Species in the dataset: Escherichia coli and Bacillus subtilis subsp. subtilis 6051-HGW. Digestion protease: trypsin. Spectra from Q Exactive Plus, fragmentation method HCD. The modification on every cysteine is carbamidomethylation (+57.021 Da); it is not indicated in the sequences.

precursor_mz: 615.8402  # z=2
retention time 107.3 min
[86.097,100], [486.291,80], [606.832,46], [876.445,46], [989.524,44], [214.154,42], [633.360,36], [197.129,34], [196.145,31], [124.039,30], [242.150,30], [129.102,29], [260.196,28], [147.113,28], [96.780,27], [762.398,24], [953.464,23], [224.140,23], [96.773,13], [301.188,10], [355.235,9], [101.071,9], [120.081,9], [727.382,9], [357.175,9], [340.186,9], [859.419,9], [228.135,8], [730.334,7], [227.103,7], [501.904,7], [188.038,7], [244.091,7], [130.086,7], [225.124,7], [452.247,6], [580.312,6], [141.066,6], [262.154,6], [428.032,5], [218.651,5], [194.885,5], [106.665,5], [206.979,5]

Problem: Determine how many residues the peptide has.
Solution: A total of 10 residues.

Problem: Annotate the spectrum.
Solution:
- y1, 147.11
- y2, 260.20
- y4, 486.29
- y5, 633.36
- y6, 762.40
- y7, 876.45
- y8, 989.52
- b2, 242.15
- b3, 355.24
- y1-18, 129.10
- y1-17, 130.09
- y7-17, 859.42
- b2-18, 224.14
- b2-17, 225.12
- b4-17, 452.25
- b5-18, 580.31
- b6-18, 727.38
- b8-18, 953.46
- a1, 101.07
- a2, 214.15
- p-18^2+, 606.83
- int(PE), 227.10
- int(LN), 228.14
- int(NE), 244.09
- int(PEL), 340.19
- int(LNE), 357.18
- immonium L/I, 86.10
- immonium F, 120.08

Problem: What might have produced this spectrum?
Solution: QLLNEFPELK
Confidence in the match: almost certain

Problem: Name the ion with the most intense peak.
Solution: m/z 86.097, ion immonium L/I, the immonium ion of leucine or isoleucine.

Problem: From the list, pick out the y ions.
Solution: y1, y2, y4, y5, y6, y7 and y8.

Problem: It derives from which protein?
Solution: Fe/S biogenesis protein NfuA (nfuA, P63022, Escherichia coli), residues 166 to 175.

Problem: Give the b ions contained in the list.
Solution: b2 and b3.